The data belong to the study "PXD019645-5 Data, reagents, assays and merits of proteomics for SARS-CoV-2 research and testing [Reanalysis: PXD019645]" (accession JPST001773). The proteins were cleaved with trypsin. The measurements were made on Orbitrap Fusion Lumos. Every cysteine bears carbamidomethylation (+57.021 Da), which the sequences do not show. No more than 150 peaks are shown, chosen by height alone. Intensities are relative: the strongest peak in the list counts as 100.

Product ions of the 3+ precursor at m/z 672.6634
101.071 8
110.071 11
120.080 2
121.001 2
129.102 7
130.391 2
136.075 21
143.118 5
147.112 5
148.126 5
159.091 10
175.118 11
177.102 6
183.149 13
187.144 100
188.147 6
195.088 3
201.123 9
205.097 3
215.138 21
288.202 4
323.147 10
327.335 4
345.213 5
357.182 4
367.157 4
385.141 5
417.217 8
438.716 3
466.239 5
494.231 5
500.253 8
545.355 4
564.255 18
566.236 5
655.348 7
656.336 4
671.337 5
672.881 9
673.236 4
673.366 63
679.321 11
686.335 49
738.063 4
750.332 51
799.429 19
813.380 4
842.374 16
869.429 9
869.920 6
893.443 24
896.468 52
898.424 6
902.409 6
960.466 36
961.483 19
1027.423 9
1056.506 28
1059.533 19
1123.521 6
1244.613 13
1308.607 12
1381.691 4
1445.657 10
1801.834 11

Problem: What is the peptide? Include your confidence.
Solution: TLLDQHGQYPIWM(ox)NQR, 0.99

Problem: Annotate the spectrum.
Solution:
- 175.118: y1
- 417.217: y3
- 564.255: y4
- 750.332: y5
- 960.466: y7
- 1123.521: y8
- 1308.607: y10
- 1445.657: y11
- 1801.834: y14
- 215.138: b2
- 893.443: b8
- 1056.506: b9
- 500.253: y4-CH4SO
- 686.335: y5-CH4SO
- 367.157: y5-NH3++
- 896.468: y7-CH4SO
- 1059.533: y8-CH4SO
- 1244.613: y10-CH4SO
- 438.716: b8-NH3++
- 187.144: a2
- 195.088: int. HG
- 323.147: int. QHG
- 494.231: int. LDQH
- 101.071: immonium Q
- 110.071: immonium H
- 136.075: immonium Y
- 159.091: immonium W
- 188.147: a2 13C

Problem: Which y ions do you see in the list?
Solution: y1, y3, y4, y5, y7, y8, y10, y11 and y14.

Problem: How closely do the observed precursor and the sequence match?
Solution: theoretical_mz=672.6634; error=0.0 ppm.